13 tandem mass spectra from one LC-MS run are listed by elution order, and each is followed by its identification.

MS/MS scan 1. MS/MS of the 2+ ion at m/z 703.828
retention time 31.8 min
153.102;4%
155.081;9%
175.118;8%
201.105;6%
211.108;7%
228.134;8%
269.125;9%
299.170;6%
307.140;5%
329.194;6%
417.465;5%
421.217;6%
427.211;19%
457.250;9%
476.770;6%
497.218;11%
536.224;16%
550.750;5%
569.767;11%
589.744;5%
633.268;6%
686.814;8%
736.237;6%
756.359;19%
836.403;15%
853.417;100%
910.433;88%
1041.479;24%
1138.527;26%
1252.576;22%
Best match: GPGGPMGPP(ox)GEQGPR
How sure: 0.99
Modified residues: oxidation on P9; Bond coverage: 9 of 14
Matched peaks:
153.102;4% [n/a]
155.081;9% [b2]
175.118;8% [y1]
201.105;6% [n/a]
211.108;7% [internal PP(ox)]
228.134;8% [n/a]
269.125;9% [b4]
299.170;6% [n/a]
307.140;5% [n/a]
329.194;6% [y3]
417.465;5% [n/a]
421.217;6% [n/a]
427.211;19% [y8(2+)]
457.250;9% [y4]
476.770;6% [n/a]
497.218;11% [b6]
536.224;16% [b7-18]
550.750;5% [n/a]
569.767;11% [y11(2+)]
589.744;5% [n/a]
633.268;6% [n/a]
686.814;8% [n/a]
736.237;6% [n/a]
756.359;19% [y7]
836.403;15% [n/a]
853.417;100% [y8]
910.433;88% [y9]
1041.479;24% [y10]
1138.527;26% [y11]
1252.576;22% [y13]

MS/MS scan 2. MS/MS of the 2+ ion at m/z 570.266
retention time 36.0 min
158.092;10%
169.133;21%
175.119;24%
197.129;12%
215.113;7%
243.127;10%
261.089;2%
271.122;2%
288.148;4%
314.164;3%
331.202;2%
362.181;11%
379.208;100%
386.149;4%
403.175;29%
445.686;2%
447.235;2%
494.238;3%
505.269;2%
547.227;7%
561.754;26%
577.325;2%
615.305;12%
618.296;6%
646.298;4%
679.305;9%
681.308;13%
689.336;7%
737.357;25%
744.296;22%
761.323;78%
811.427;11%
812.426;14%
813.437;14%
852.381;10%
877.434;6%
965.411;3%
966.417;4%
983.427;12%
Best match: NDRM(ox)IDFGR
How sure: 0.90
Modified residues: oxidation on M4; Bond coverage: 3 of 8
Matched peaks:
158.092;10% [y1-17]
169.133;21% [n/a]
175.119;24% [y1]
197.129;12% [n/a]
215.113;7% [y2-17]
243.127;10% [n/a]
261.089;2% [n/a]
271.122;2% [n/a]
288.148;4% [n/a]
314.164;3% [n/a]
331.202;2% [n/a]
362.181;11% [y3-17]
379.208;100% [y3]
386.149;4% [n/a]
403.175;29% [n/a]
445.686;2% [n/a]
447.235;2% [n/a]
494.238;3% [y4]
505.269;2% [n/a]
547.227;7% [n/a]
561.754;26% [precursor-17(2+)]
577.325;2% [n/a]
615.305;12% [n/a]
618.296;6% [n/a]
646.298;4% [b5]
679.305;9% [n/a]
681.308;13% [n/a]
689.336;7% [n/a]
737.357;25% [n/a]
744.296;22% [b6-17]
761.323;78% [b6]
811.427;11% [n/a]
812.426;14% [n/a]
813.437;14% [n/a]
852.381;10% [n/a]
877.434;6% [n/a]
965.411;3% [b8]
966.417;4% [b8 M+1]
983.427;12% [n/a]

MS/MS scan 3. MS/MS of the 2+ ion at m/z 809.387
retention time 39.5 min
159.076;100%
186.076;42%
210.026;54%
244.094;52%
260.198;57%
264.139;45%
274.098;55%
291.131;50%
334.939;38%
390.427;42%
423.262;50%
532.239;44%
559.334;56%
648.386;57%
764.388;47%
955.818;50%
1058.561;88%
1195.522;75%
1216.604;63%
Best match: SADQASKQTYDYLK
How sure: 0.90
Modified residues: none; Bond coverage: 6 of 13
Matched peaks:
159.076;100% [b2]
186.076;42% [n/a]
210.026;54% [n/a]
244.094;52% [internal DQ]
260.198;57% [y2]
264.139;45% [n/a]
274.098;55% [b3]
291.131;50% [n/a]
334.939;38% [n/a]
390.427;42% [n/a]
423.262;50% [y3]
532.239;44% [b10-17(2+)]
559.334;56% [n/a]
648.386;57% [n/a]
764.388;47% [n/a]
955.818;50% [n/a]
1058.561;88% [y8]
1195.522;75% [b11]
1216.604;63% [y10]

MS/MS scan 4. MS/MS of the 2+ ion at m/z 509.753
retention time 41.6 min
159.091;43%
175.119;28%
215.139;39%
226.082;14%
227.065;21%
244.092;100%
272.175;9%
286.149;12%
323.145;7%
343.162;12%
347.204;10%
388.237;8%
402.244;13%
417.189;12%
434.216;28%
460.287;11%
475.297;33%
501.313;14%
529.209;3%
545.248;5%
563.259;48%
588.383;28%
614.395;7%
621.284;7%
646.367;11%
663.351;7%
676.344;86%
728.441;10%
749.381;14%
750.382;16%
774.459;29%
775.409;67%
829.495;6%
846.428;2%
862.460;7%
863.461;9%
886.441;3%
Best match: DQVIEMQR
How sure: 0.99
Modified residues: none; Bond coverage: 5 of 7
Matched peaks:
159.091;43% [n/a]
175.119;28% [y1]
215.139;39% [n/a]
226.082;14% [b2-18]
227.065;21% [b2-17]
244.092;100% [b2]
272.175;9% [n/a]
286.149;12% [y2-17]
323.145;7% [n/a]
343.162;12% [b3]
347.204;10% [n/a]
388.237;8% [n/a]
402.244;13% [n/a]
417.189;12% [y3-17]
434.216;28% [y3]
460.287;11% [n/a]
475.297;33% [n/a]
501.313;14% [n/a]
529.209;3% [n/a]
545.248;5% [y4-18]
563.259;48% [y4]
588.383;28% [n/a]
614.395;7% [n/a]
621.284;7% [n/a]
646.367;11% [n/a]
663.351;7% [n/a]
676.344;86% [y5]
728.441;10% [n/a]
749.381;14% [n/a]
750.382;16% [n/a]
774.459;29% [n/a]
775.409;67% [y6]
829.495;6% [n/a]
846.428;2% [n/a]
862.460;7% [n/a]
863.461;9% [n/a]
886.441;3% [y7-17]

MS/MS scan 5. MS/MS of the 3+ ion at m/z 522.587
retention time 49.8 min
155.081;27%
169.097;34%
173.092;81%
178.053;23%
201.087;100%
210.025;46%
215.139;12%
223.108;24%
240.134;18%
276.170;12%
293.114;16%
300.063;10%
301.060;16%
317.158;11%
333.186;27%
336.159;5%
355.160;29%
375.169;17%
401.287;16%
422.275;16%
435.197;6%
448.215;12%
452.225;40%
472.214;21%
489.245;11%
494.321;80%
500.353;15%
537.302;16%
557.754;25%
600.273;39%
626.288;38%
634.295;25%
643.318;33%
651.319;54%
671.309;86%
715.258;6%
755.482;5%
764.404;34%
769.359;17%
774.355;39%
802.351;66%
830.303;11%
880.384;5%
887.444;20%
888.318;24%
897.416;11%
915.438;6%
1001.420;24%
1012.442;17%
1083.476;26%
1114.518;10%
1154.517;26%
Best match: RDEAQAMIQAGYGR
How sure: 0.90
Modified residues: none; Bond coverage: 6 of 13
Matched peaks:
155.081;27% [n/a]
169.097;34% [n/a]
173.092;81% [n/a]
178.053;23% [n/a]
201.087;100% [n/a]
210.025;46% [n/a]
215.139;12% [n/a]
223.108;24% [n/a]
240.134;18% [n/a]
276.170;12% [n/a]
293.114;16% [n/a]
300.063;10% [n/a]
301.060;16% [n/a]
317.158;11% [n/a]
333.186;27% [n/a]
336.159;5% [b6(2+)]
355.160;29% [n/a]
375.169;17% [n/a]
401.287;16% [n/a]
422.275;16% [n/a]
435.197;6% [y4-17]
448.215;12% [n/a]
452.225;40% [y4]
472.214;21% [b4]
489.245;11% [n/a]
494.321;80% [n/a]
500.353;15% [n/a]
537.302;16% [n/a]
557.754;25% [n/a]
600.273;39% [b5]
626.288;38% [n/a]
634.295;25% [y6-17]
643.318;33% [a6]
651.319;54% [y6]
671.309;86% [b6]
715.258;6% [n/a]
755.482;5% [n/a]
764.404;34% [y7]
769.359;17% [n/a]
774.355;39% [a7]
802.351;66% [b7]
830.303;11% [n/a]
880.384;5% [n/a]
887.444;20% [a8]
888.318;24% [n/a]
897.416;11% [b8-18]
915.438;6% [b8]
1001.420;24% [n/a]
1012.442;17% [n/a]
1083.476;26% [n/a]
1114.518;10% [n/a]
1154.517;26% [b11-17]

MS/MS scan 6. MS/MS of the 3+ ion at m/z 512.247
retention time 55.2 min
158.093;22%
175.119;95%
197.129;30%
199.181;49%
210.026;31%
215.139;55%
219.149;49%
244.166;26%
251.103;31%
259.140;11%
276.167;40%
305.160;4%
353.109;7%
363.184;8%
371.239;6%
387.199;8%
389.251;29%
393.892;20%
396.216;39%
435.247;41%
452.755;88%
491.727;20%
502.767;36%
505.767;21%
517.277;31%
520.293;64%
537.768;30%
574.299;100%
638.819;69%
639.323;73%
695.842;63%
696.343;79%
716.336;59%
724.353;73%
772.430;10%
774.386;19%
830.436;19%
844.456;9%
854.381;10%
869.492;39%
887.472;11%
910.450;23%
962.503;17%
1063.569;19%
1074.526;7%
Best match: SGNENELRDMITR
How sure: 0.99
Modified residues: none; Bond coverage: 11 of 12
Matched peaks:
158.093;22% [y1-17]
175.119;95% [y1]
197.129;30% [internal IT-18]
199.181;49% [n/a]
210.026;31% [n/a]
215.139;55% [internal IT]
219.149;49% [n/a]
244.166;26% [n/a]
251.103;31% [n/a]
259.140;11% [y2-17]
276.167;40% [y2]
305.160;4% [n/a]
353.109;7% [n/a]
363.184;8% [n/a]
371.239;6% [y3-18]
387.199;8% [n/a]
389.251;29% [y3]
393.892;20% [n/a]
396.216;39% [y6(2+)]
435.247;41% [n/a]
452.755;88% [y7(2+)]
491.727;20% [n/a]
502.767;36% [n/a]
505.767;21% [n/a]
517.277;31% [y8(2+)]
520.293;64% [y4]
537.768;30% [n/a]
574.299;100% [y9(2+)]
638.819;69% [y10(2+)]
639.323;73% [y10(2+) M+1]
695.842;63% [y11(2+)]
696.343;79% [y11(2+) M+1]
716.336;59% [n/a]
724.353;73% [y12(2+)]
772.430;10% [n/a]
774.386;19% [y6-17]
830.436;19% [n/a]
844.456;9% [n/a]
854.381;10% [n/a]
869.492;39% [n/a]
887.472;11% [y7-17]
910.450;23% [n/a]
962.503;17% [n/a]
1063.569;19% [n/a]
1074.526;7% [n/a]

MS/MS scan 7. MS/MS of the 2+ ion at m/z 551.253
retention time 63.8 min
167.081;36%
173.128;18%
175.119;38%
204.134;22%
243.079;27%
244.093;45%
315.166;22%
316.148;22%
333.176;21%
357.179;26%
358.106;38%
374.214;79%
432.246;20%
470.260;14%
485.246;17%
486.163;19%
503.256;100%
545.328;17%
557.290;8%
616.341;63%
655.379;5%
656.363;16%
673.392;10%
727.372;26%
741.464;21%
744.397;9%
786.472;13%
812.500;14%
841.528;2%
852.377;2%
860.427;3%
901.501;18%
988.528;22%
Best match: (pyro)-QMDQLEAQR
How sure: 0.99
Modified residues: cyclisation to pyroglutamate on the N-terminus; Bond coverage: 6 of 8
Matched peaks:
167.081;36% [n/a]
173.128;18% [n/a]
175.119;38% [y1]
204.134;22% [n/a]
243.079;27% [b2]
244.093;45% [internal DQ]
315.166;22% [n/a]
316.148;22% [n/a]
333.176;21% [n/a]
357.179;26% [n/a]
358.106;38% [b3]
374.214;79% [y3]
432.246;20% [n/a]
470.260;14% [n/a]
485.246;17% [y4-18]
486.163;19% [b4]
503.256;100% [y4]
545.328;17% [n/a]
557.290;8% [n/a]
616.341;63% [y5]
655.379;5% [n/a]
656.363;16% [n/a]
673.392;10% [n/a]
727.372;26% [y6-17]
741.464;21% [n/a]
744.397;9% [y6]
786.472;13% [n/a]
812.500;14% [n/a]
841.528;2% [n/a]
852.377;2% [n/a]
860.427;3% [n/a]
901.501;18% [n/a]
988.528;22% [n/a]

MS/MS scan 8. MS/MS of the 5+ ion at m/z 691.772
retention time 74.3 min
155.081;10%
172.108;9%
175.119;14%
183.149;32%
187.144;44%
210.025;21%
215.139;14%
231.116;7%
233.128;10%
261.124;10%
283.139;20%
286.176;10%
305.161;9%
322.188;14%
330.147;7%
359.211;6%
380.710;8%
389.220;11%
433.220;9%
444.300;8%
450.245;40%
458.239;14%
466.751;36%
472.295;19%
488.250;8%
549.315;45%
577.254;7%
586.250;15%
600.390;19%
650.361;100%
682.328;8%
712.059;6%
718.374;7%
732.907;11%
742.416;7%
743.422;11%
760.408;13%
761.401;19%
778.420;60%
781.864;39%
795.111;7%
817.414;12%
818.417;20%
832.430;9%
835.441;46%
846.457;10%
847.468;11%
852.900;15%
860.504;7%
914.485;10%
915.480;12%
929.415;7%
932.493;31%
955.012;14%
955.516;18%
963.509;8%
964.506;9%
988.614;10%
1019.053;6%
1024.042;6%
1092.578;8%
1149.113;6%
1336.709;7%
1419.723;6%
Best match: KVMIKPYKPMTFVQTDKPIYNPGQTVQFR
How sure: 0.99
Modified residues: none; Bond coverage: 14 of 28
Matched peaks:
155.081;10% [internal PG]
172.108;9% [n/a]
175.119;14% [y1]
183.149;32% [n/a]
187.144;44% [n/a]
210.025;21% [n/a]
215.139;14% [n/a]
231.116;7% [internal VM]
233.128;10% [internal PY-28]
261.124;10% [internal PY]
283.139;20% [internal PGQ]
286.176;10% [n/a]
305.161;9% [y2-17]
322.188;14% [y2]
330.147;7% [internal PMT]
359.211;6% [b3]
380.710;8% [y6-18(2+)]
389.220;11% [internal KPY]
433.220;9% [y3-17]
444.300;8% [a4]
450.245;40% [y3]
458.239;14% [y8-17(2+)]
466.751;36% [y8(2+)]
472.295;19% [b4]
488.250;8% [internal PIYN]
549.315;45% [y4]
577.254;7% [n/a]
586.250;15% [n/a]
600.390;19% [b5]
650.361;100% [y5]
682.328;8% [n/a]
712.059;6% [n/a]
718.374;7% [n/a]
732.907;11% [b12(2+)]
742.416;7% [n/a]
743.422;11% [n/a]
760.408;13% [y6-18]
761.401;19% [n/a]
778.420;60% [y6]
781.864;39% [n/a]
795.111;7% [n/a]
817.414;12% [n/a]
818.417;20% [y7-17]
832.430;9% [n/a]
835.441;46% [y7]
846.457;10% [n/a]
847.468;11% [n/a]
852.900;15% [n/a]
860.504;7% [b7]
914.485;10% [y8-18]
915.480;12% [n/a]
929.415;7% [n/a]
932.493;31% [y8]
955.012;14% [n/a]
955.516;18% [n/a]
963.509;8% [n/a]
964.506;9% [n/a]
988.614;10% [n/a]
1019.053;6% [n/a]
1024.042;6% [n/a]
1092.578;8% [n/a]
1149.113;6% [n/a]
1336.709;7% [n/a]
1419.723;6% [y12]

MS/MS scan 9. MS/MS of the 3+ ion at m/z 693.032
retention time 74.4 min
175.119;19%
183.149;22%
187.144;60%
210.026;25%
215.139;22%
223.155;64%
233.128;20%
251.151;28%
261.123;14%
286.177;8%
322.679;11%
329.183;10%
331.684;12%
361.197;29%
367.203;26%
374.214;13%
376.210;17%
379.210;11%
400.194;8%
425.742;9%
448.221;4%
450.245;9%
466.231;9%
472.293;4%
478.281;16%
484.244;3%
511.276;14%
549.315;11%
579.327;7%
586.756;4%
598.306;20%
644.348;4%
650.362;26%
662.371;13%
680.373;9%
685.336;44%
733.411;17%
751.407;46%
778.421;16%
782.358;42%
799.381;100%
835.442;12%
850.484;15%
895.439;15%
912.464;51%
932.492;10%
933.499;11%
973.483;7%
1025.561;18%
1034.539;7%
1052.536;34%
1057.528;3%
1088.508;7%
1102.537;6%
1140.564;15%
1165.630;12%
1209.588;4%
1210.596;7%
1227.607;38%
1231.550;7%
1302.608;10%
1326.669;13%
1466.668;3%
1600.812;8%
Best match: HIQVTTAVSDLLNSSHQAR
How sure: 0.99
Modified residues: none; Bond coverage: 16 of 18
Matched peaks:
175.119;19% [y1]
183.149;22% [n/a]
187.144;60% [n/a]
210.026;25% [n/a]
215.139;22% [n/a]
223.155;64% [a2]
233.128;20% [n/a]
251.151;28% [b2]
261.123;14% [n/a]
286.177;8% [n/a]
322.679;11% [n/a]
329.183;10% [internal QVT]
331.684;12% [b6-18(2+)]
361.197;29% [b3-18]
367.203;26% [b7-18(2+)]
374.214;13% [y3]
376.210;17% [b7(2+)]
379.210;11% [b3]
400.194;8% [y7(2+)]
425.742;9% [b8(2+)]
448.221;4% [y8-17(2+)]
450.245;9% [n/a]
466.231;9% [n/a]
472.293;4% [n/a]
478.281;16% [b4]
484.244;3% [n/a]
511.276;14% [y4]
549.315;11% [n/a]
579.327;7% [b5]
586.756;4% [n/a]
598.306;20% [y5]
644.348;4% [n/a]
650.362;26% [n/a]
662.371;13% [b6-18]
680.373;9% [b6]
685.336;44% [y6]
733.411;17% [b7-18]
751.407;46% [b7]
778.421;16% [n/a]
782.358;42% [y7-17]
799.381;100% [y7]
835.442;12% [n/a]
850.484;15% [b8]
895.439;15% [y8-17]
912.464;51% [y8]
932.492;10% [n/a]
933.499;11% [n/a]
973.483;7% [n/a]
1025.561;18% [y9]
1034.539;7% [b10-18]
1052.536;34% [b10]
1057.528;3% [n/a]
1088.508;7% [n/a]
1102.537;6% [n/a]
1140.564;15% [y10]
1165.630;12% [b11]
1209.588;4% [y11-18]
1210.596;7% [y11-17]
1227.607;38% [y11]
1231.550;7% [n/a]
1302.608;10% [n/a]
1326.669;13% [y12]
1466.668;3% [n/a]
1600.812;8% [n/a]
Likely interfering peptide: KVMIKPYKPMTFVQTDKPIYNPGQTVQFR/5 at m/z 691.77, with 450.245 is y3, 472.293 is b4, 549.315 is y4, 650.362 is y5, 778.421 is y6, 835.442 is y7, 932.492 is y8

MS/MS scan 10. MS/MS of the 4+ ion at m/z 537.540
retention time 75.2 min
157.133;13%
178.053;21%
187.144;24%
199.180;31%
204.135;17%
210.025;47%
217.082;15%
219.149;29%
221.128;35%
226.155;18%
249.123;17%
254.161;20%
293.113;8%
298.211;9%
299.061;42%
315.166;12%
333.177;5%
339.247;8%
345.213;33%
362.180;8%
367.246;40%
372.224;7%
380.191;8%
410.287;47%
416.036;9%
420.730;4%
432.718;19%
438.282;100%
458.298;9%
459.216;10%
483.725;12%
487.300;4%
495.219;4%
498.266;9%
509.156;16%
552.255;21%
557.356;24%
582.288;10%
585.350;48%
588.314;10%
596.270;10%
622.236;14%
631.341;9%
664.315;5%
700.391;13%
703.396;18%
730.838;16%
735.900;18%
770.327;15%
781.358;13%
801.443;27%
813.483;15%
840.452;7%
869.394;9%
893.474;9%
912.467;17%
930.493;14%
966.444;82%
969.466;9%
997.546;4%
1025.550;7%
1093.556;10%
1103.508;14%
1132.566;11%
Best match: LTFVDTPKIYEHGSIIEGK
How sure: 0.90
Modified residues: none; Bond coverage: 7 of 18
Matched peaks:
157.133;13% [n/a]
178.053;21% [n/a]
187.144;24% [a2]
199.180;31% [n/a]
204.135;17% [y2]
210.025;47% [n/a]
217.082;15% [n/a]
219.149;29% [n/a]
221.128;35% [n/a]
226.155;18% [n/a]
249.123;17% [n/a]
254.161;20% [n/a]
293.113;8% [n/a]
298.211;9% [n/a]
299.061;42% [n/a]
315.166;12% [y3-18]
333.177;5% [y3]
339.247;8% [n/a]
345.213;33% [n/a]
362.180;8% [n/a]
367.246;40% [n/a]
372.224;7% [n/a]
380.191;8% [n/a]
410.287;47% [n/a]
416.036;9% [n/a]
420.730;4% [y8(2+)]
432.718;19% [n/a]
438.282;100% [n/a]
458.298;9% [n/a]
459.216;10% [n/a]
483.725;12% [n/a]
487.300;4% [n/a]
495.219;4% [n/a]
498.266;9% [n/a]
509.156;16% [n/a]
552.255;21% [n/a]
557.356;24% [n/a]
582.288;10% [n/a]
585.350;48% [n/a]
588.314;10% [n/a]
596.270;10% [n/a]
622.236;14% [n/a]
631.341;9% [n/a]
664.315;5% [n/a]
700.391;13% [n/a]
703.396;18% [y7]
730.838;16% [n/a]
735.900;18% [y13(2+)]
770.327;15% [n/a]
781.358;13% [n/a]
801.443;27% [n/a]
813.483;15% [n/a]
840.452;7% [y8]
869.394;9% [n/a]
893.474;9% [y16(2+)]
912.467;17% [n/a]
930.493;14% [n/a]
966.444;82% [n/a]
969.466;9% [n/a]
997.546;4% [n/a]
1025.550;7% [n/a]
1093.556;10% [n/a]
1103.508;14% [n/a]
1132.566;11% [y10]

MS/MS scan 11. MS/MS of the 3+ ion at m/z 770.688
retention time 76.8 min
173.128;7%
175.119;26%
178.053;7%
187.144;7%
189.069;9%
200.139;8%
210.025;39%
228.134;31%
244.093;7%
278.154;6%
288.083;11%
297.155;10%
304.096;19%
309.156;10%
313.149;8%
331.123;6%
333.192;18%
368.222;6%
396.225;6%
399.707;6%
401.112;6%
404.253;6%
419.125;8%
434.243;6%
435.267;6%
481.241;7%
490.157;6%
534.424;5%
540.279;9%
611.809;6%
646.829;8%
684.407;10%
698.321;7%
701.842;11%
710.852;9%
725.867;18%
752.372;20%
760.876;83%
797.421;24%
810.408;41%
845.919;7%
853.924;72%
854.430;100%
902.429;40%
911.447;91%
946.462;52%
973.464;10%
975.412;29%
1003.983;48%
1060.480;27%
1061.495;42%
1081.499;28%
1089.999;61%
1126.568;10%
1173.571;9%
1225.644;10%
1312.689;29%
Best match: MGDDANSVTQTLSEC(cam)EAGLRR
How sure: 0.90
Modified residues: carbamidomethylation on C15; Bond coverage: 9 of 20
Matched peaks:
173.128;7% [n/a]
175.119;26% [y1]
178.053;7% [n/a]
187.144;7% [n/a]
189.069;9% [b2]
200.139;8% [n/a]
210.025;39% [n/a]
228.134;31% [n/a]
244.093;7% [n/a]
278.154;6% [n/a]
288.083;11% [internal GDD]
297.155;10% [n/a]
304.096;19% [b3]
309.156;10% [n/a]
313.149;8% [n/a]
331.123;6% [n/a]
333.192;18% [n/a]
368.222;6% [n/a]
396.225;6% [n/a]
399.707;6% [n/a]
401.112;6% [b4-18]
404.253;6% [n/a]
419.125;8% [b4]
434.243;6% [n/a]
435.267;6% [n/a]
481.241;7% [n/a]
490.157;6% [b5]
534.424;5% [n/a]
540.279;9% [n/a]
611.809;6% [n/a]
646.829;8% [n/a]
684.407;10% [n/a]
698.321;7% [n/a]
701.842;11% [y12-17(2+)]
710.852;9% [n/a]
725.867;18% [n/a]
752.372;20% [y13-17(2+)]
760.876;83% [y13(2+)]
797.421;24% [n/a]
810.408;41% [y14(2+)]
845.919;7% [n/a]
853.924;72% [y15(2+)]
854.430;100% [y15(2+) M+1]
902.429;40% [y16-17(2+)]
911.447;91% [n/a]
946.462;52% [y17(2+)]
973.464;10% [y8-17]
975.412;29% [n/a]
1003.983;48% [y18(2+)]
1060.480;27% [y9-17]
1061.495;42% [y19(2+)]
1081.499;28% [y20-17(2+)]
1089.999;61% [y20(2+)]
1126.568;10% [n/a]
1173.571;9% [y10-17]
1225.644;10% [n/a]
1312.689;29% [n/a]

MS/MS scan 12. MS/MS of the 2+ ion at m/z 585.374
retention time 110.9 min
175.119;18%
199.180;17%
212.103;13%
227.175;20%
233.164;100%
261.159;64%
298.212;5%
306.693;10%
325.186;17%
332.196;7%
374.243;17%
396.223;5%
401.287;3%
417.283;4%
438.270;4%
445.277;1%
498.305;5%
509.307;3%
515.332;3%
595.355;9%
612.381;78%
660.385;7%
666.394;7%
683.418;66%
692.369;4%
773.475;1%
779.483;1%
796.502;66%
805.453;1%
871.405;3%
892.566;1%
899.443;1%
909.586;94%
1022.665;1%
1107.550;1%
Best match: FILLAPNILR
How sure: 0.99
Modified residues: none; Bond coverage: 8 of 9
Matched peaks:
175.119;18% [y1]
199.180;17% [internal IL-28]
212.103;13% [internal PN]
227.175;20% [internal IL]
233.164;100% [a2]
261.159;64% [b2]
298.212;5% [internal LLA]
306.693;10% [y5(2+)]
325.186;17% [internal PNI]
332.196;7% [n/a]
374.243;17% [b3]
396.223;5% [internal LAPN]
401.287;3% [y3]
417.283;4% [n/a]
438.270;4% [internal PNIL]
445.277;1% [n/a]
498.305;5% [y4-17]
509.307;3% [n/a]
515.332;3% [y4]
595.355;9% [y5-17]
612.381;78% [y5]
660.385;7% [n/a]
666.394;7% [y6-17]
683.418;66% [y6]
692.369;4% [n/a]
773.475;1% [n/a]
779.483;1% [y7-17]
796.502;66% [y7]
805.453;1% [n/a]
871.405;3% [n/a]
892.566;1% [y8-17]
899.443;1% [n/a]
909.586;94% [y8]
1022.665;1% [y9]
1107.550;1% [n/a]

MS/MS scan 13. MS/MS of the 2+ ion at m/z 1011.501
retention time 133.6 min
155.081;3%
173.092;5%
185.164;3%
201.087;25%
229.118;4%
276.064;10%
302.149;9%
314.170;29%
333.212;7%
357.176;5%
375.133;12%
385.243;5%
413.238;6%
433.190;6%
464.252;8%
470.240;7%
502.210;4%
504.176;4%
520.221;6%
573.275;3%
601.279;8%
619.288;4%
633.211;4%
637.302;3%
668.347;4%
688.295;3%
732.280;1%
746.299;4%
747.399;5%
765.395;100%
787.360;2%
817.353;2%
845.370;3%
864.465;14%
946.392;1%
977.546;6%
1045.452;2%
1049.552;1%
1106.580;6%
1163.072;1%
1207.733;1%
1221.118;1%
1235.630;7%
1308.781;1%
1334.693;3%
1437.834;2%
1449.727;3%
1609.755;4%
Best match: DIALMDEQEREEFIRK
How sure: 0.90
Modified residues: none; Bond coverage: 5 of 15
Matched peaks:
155.081;3% [n/a]
173.092;5% [n/a]
185.164;3% [n/a]
201.087;25% [n/a]
229.118;4% [b2]
276.064;10% [n/a]
302.149;9% [n/a]
314.170;29% [n/a]
333.212;7% [n/a]
357.176;5% [n/a]
375.133;12% [n/a]
385.243;5% [a4]
413.238;6% [b4]
433.190;6% [n/a]
464.252;8% [n/a]
470.240;7% [n/a]
502.210;4% [n/a]
504.176;4% [n/a]
520.221;6% [n/a]
573.275;3% [n/a]
601.279;8% [b10(2+)]
619.288;4% [n/a]
633.211;4% [n/a]
637.302;3% [n/a]
668.347;4% [n/a]
688.295;3% [n/a]
732.280;1% [n/a]
746.299;4% [n/a]
747.399;5% [n/a]
765.395;100% [n/a]
787.360;2% [n/a]
817.353;2% [n/a]
845.370;3% [n/a]
864.465;14% [n/a]
946.392;1% [n/a]
977.546;6% [y7]
1045.452;2% [b9]
1049.552;1% [n/a]
1106.580;6% [y8]
1163.072;1% [n/a]
1207.733;1% [n/a]
1221.118;1% [n/a]
1235.630;7% [n/a]
1308.781;1% [n/a]
1334.693;3% [n/a]
1437.834;2% [n/a]
1449.727;3% [n/a]
1609.755;4% [y12]

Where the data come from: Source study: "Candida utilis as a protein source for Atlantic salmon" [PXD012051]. Source organism: Salmo salar. The sample: material: blood plasma. Proteolytic enzyme: trypsin. Note that the instrument was Q Exactive.